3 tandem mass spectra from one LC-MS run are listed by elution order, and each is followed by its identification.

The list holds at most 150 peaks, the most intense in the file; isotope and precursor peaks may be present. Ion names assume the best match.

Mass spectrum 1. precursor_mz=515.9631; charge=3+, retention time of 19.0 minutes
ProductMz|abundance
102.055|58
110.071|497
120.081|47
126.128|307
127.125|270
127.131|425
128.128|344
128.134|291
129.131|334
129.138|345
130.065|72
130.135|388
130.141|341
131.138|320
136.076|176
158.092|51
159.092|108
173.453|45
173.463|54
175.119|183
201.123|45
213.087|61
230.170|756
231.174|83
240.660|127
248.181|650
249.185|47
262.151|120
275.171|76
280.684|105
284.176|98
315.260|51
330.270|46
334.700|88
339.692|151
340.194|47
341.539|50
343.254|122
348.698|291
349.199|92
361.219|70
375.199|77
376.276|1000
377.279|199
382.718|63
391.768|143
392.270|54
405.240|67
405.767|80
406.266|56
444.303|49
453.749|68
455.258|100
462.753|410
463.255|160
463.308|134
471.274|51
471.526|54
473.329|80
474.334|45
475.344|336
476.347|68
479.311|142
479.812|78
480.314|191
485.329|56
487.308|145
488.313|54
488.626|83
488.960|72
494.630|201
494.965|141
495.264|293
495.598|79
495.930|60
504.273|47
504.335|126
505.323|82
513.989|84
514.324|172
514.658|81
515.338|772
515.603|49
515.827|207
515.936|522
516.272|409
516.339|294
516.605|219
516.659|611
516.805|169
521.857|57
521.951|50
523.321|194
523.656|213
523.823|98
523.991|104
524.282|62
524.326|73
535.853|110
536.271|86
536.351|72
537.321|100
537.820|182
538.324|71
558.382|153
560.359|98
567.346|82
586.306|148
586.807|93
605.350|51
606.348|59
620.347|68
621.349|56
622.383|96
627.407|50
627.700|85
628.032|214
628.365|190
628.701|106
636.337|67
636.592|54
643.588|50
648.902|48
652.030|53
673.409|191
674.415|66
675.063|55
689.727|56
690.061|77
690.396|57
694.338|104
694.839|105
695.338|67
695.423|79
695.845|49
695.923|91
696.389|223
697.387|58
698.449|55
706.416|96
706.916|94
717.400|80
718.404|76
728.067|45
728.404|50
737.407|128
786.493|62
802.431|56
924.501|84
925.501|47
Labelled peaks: immonium E at 102.055, immonium H at 110.071, reporter ion at 126.128, reporter ion at 127.125, reporter ion at 127.131, reporter ion at 128.128, reporter ion at 128.134, reporter ion at 129.131, reporter ion at 129.138, reporter ion at 130.135, reporter ion at 130.141, reporter ion at 131.138, tag ion at 230.170, tag ion 13C at 231.174, b2++ at 240.660, b3-H2O++ at 275.171, b3++ at 284.176, a1+ at 315.260, b4-H2O++ at 339.692, b4-H2O++ 13C at 340.194, b1+ at 343.254, b4++ at 348.698, b4++ 13C at 349.199, y1+ at 376.276, y1+ 13C at 377.279, b5++ at 405.240, b6-H2O++ at 453.749, b6++ at 462.753, b6++ 13C at 463.255, y2+ at 475.344, y2+ 13C at 476.347, b2+ at 480.314, precursor-CH4SO+++ at 494.630, precursor-CH4SO+++ 13C at 494.965, b7++ at 536.271, y3-CH4SO+ at 558.382, b3+ at 567.346, y3-NH3+ at 605.350, y3+ at 622.383, y4-CH4SO+ at 673.409, y4-CH4SO+ 13C at 674.415, b4+ at 696.389, b4+ 13C at 697.387, y4+ at 737.407, y5-CH4SO+ at 786.493, b6+ at 924.501, b6+ 13C at 925.501
Plausible peptides:
* (tmt)-LHSELDM(ox)VK(tmt) (confident, 99%)
Formula: C62[13C]8H118N14[15N]2O20S
Intensity explained: 45%
Bond coverage: 8 of 8
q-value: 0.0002

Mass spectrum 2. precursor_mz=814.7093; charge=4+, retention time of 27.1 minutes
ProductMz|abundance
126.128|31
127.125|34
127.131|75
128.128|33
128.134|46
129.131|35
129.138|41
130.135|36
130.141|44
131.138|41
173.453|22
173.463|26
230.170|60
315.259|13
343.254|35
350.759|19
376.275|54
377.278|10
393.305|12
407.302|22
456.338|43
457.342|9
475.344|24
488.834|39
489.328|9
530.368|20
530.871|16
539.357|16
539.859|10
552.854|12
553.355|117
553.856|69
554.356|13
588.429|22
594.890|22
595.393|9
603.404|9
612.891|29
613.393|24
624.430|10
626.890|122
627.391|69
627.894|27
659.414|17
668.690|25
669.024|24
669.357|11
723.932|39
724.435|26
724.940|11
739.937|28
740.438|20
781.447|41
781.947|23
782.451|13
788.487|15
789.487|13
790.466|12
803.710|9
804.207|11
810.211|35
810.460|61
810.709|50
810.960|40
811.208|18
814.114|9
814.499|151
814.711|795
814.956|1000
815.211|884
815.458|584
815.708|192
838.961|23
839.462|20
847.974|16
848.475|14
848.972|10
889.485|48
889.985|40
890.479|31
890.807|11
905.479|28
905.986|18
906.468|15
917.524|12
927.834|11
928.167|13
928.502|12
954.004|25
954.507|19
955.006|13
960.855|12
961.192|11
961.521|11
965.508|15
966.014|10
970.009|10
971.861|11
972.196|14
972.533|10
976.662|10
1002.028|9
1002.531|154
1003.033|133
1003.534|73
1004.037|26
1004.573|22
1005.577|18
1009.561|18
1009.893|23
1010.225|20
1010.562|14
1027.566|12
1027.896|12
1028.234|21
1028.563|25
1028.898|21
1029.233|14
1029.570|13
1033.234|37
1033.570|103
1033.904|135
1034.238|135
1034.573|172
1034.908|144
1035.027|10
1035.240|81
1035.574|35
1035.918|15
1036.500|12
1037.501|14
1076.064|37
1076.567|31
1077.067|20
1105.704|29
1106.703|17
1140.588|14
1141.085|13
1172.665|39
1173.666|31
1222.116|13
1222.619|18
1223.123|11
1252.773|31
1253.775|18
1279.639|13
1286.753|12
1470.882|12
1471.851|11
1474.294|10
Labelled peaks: reporter ion at 126.128, reporter ion at 127.125, reporter ion at 127.131, reporter ion at 128.128, reporter ion at 128.134, reporter ion at 129.131, reporter ion at 129.138, reporter ion at 130.135, reporter ion at 130.141, reporter ion at 131.138, tag ion at 230.170, a1+ at 315.259, b1+ at 343.254, b2++ at 350.759, y1+ at 376.275, y1+ 13C at 377.278, b3++ at 407.302, y2+ at 475.344, b4++ at 488.834, y5++ at 530.368, y5++ 13C at 530.871, b5++ at 553.355, b5++ 13C at 553.856, b5++ 13C2 at 554.356, y3+ at 588.429, y6++ at 594.890, y6++ 13C at 595.393, b6++ at 626.890, b6++ 13C at 627.391, b6++ 13C2 at 627.894, y7++ at 659.414, y13+++ at 668.690, y13+++ 13C at 669.024, y13+++ 13C2 at 669.357, y8++ at 723.932, y8++ 13C at 724.435, y8++ 13C2 at 724.940, b8++ at 739.937, b8++ 13C at 740.438, y9++ at 781.447, y9++ 13C at 781.947, y9++ 13C2 at 782.451, b9++ at 790.466, precursor-H2O++++ at 810.211, precursor-NH3++++ at 810.460, precursor-NH3++++ 13C at 810.709, precursor-NH3++++ 13C2 at 810.960, precursor-NH3++++ 13C3 at 811.208, precursor++++ at 814.711, precursor++++ 13C at 814.956, precursor++++ 13C2 at 815.211, precursor++++ 13C3 at 815.458, y10++ at 838.961, y10++ 13C at 839.462, b10++ at 847.974, b10++ 13C at 848.475, b10++ 13C2 at 848.972, y11++ at 889.485, y11++ 13C at 889.985, y11++ 13C2 at 890.479, b17+++ at 927.834, b17+++ 13C at 928.167, b17+++ 13C2 at 928.502, y12++ at 954.004, y12++ 13C at 954.507, y12++ 13C2 at 955.006, b18+++ at 960.855, b18+++ 13C at 961.192, b18+++ 13C2 at 961.521, b12++ at 970.009, y18+++ at 971.861, y18+++ 13C at 972.196, y18+++ 13C2 at 972.533, b4+ at 976.662, y13++ at 1002.531, y13++ 13C at 1003.033, y13++ 13C2 at 1003.534, y13++ 13C3 at 1004.037, y14++ at 1076.064, y14++ 13C at 1076.567, y14++ 13C2 at 1077.067, b5+ at 1105.704, b5+ 13C at 1106.703, y15++ at 1140.588, y15++ 13C at 1141.085, y16++ at 1222.116, y16++ 13C at 1222.619, y16++ 13C2 at 1223.123, b6+ at 1252.773, b6+ 13C at 1253.775
Plausible peptides:
* (tmt)-IK(tmt)IYEFPETDDEEENK(tmt)LVK(tmt) (confident, 99%)
Formula: C137[13C]16H243N27[15N]4O45
Intensity explained: 75%
Bond coverage: 17 of 18
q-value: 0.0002

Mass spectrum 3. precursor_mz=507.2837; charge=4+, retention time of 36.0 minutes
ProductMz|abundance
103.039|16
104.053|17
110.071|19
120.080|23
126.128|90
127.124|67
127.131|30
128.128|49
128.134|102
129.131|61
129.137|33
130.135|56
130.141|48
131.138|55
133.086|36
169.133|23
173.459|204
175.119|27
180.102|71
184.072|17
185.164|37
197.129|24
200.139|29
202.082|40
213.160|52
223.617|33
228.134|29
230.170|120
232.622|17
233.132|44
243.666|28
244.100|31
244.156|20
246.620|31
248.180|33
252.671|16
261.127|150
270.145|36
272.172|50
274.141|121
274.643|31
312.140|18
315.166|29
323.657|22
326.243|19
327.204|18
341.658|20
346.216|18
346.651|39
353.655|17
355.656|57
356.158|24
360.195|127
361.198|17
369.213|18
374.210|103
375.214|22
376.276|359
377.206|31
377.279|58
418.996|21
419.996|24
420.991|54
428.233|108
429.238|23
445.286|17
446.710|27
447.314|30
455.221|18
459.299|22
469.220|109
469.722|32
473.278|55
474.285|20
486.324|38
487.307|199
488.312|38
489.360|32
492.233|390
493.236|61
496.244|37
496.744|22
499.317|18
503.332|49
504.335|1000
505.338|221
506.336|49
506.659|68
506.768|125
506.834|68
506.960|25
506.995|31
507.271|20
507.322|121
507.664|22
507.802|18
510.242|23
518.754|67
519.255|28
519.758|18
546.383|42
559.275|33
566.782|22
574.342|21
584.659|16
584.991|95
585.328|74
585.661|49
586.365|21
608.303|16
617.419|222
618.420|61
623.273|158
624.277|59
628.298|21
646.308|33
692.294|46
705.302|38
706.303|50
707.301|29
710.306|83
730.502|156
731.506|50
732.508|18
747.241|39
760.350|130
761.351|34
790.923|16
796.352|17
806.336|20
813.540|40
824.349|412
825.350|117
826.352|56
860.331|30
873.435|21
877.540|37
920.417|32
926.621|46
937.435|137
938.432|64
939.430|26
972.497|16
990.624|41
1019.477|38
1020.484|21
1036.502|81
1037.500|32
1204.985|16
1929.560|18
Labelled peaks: immonium M at 104.053, reporter ion at 126.128, reporter ion at 127.124, reporter ion at 127.131, reporter ion at 128.128, reporter ion at 128.134, reporter ion at 129.131, reporter ion at 129.137, reporter ion at 130.135, reporter ion at 130.141, reporter ion at 131.138, internal SN-H2O at 184.072, internal IV-CO at 185.164, internal NI-CO at 200.139, internal SN at 202.082, internal IV at 213.160, internal NI at 228.134, tag ion at 230.170, internal LM(ox)-CO at 233.132, y2-NH3++ at 244.156, y2++ at 252.671, internal LM(ox) at 261.127, internal SNI at 315.166, internal IVL at 326.243, internal NIV at 327.204, internal VLM(ox) at 360.195, internal VLM(ox) 13C at 361.198, internal LM(ox)L at 374.210, internal LM(ox)L 13C at 375.214, y1+ at 376.276, b1+ at 377.206, y1+ 13C at 377.279, b2-CH4SO+ at 428.233, b2-CH4SO+ 13C at 429.238, internal IVLM(ox) at 473.278, internal IVLM(ox) 13C at 474.285, y2-H2O+ at 486.324, y2-NH3+ at 487.307, y2-NH3+ 13C at 488.312, b2+ at 492.233, b2+ 13C at 493.236, y2+ at 504.335, y2+ 13C at 505.338, b3-CH4SO+ at 559.275, y3+ at 617.419, y3+ 13C at 618.420, b3+ at 623.273, b3+ 13C at 624.277, b4-CH4SO+ at 646.308, b4-H2O+ at 692.294, b4+ at 710.306, y4+ at 730.502, y4+ 13C at 731.506, y4+ 13C2 at 732.508, b5-CH4SO+ at 760.350, b5-CH4SO+ 13C at 761.351, a5+ at 796.352, b5-H2O+ at 806.336, y5-CH4SO+ at 813.540, b5+ at 824.349, b5+ 13C at 825.350, b5+ 13C2 at 826.352, b6-CH4SO+ at 873.435, y5+ at 877.540, y6-CH4SO+ at 926.621, b6+ at 937.435, b6+ 13C at 938.432, b6+ 13C2 at 939.430, b7-CH4SO+ at 972.497, y6+ at 990.624, b7-NH3+ at 1019.477, b7-NH3+ 13C at 1020.484, b7+ at 1036.502, b7+ 13C at 1037.500
Plausible peptides:
* (tmt)-M(ox)DMSNIVLM(ox)LIQK(tmt) (confident, 99%)
Formula: C82[13C]8H158N18[15N]2O25S3
Intensity explained: 69%
Bond coverage: 12 of 12
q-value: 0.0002

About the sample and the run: Biological source: Homo sapiens. Sample details: material: sperm from semen; clinical group: normal. Digested with trypsin. Spectra were recorded on Orbitrap Fusion using HCD fragmentation.